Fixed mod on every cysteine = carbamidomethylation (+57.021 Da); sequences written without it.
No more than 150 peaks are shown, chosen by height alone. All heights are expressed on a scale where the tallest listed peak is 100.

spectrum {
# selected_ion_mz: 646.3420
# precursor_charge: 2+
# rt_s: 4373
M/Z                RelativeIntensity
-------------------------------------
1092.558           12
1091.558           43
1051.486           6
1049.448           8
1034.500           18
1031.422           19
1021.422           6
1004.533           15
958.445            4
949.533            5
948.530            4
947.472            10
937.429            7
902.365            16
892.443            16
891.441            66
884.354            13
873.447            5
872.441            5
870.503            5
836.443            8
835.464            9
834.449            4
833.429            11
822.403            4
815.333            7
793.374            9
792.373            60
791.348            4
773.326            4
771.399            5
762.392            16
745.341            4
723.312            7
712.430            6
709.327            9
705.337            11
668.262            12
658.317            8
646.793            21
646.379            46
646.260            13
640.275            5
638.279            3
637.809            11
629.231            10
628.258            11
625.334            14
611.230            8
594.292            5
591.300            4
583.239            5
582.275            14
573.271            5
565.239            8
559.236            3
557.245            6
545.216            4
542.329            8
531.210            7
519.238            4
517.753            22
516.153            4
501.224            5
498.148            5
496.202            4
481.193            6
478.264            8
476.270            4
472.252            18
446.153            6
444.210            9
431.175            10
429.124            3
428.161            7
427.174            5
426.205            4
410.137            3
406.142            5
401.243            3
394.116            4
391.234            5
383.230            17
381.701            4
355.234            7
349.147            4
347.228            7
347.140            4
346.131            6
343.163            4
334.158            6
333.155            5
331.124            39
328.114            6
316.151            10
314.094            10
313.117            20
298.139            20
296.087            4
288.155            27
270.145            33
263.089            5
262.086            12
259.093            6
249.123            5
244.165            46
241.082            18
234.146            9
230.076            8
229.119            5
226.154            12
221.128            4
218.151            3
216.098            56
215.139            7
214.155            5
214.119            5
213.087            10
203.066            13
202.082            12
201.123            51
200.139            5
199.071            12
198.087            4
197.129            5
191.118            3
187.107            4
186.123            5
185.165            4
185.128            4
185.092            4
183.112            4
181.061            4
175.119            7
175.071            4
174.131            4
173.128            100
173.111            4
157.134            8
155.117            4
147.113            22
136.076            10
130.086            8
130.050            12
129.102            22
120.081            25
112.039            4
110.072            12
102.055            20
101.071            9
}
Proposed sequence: SLSIVSNDELSK [99%]
Calculated monoisotopic mass: 1290.6667 Da
Intensity explained: 34%
What each peak is:
ion	m/z
a2	173.128
y8	891.441
y7	792.373
b2	201.123
y10	1091.558
b3-H2O	270.145
b3	288.155
y1-H2O	129.102
y1	147.113
E immonium	102.055
b4-H2O	383.230
y8 isotope	892.443
y9	1004.533
y10 isotope	1092.558
y6	705.337
y7 isotope	793.374
y2	234.146
y1-NH3	130.086
y3	347.228
int. SNDE	446.153
y4	476.270
b2-H2O	183.112
y5	591.300
a2 isotope	174.131
b4	401.243

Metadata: Digestion: trypsin. Fragmentation was done with HCD.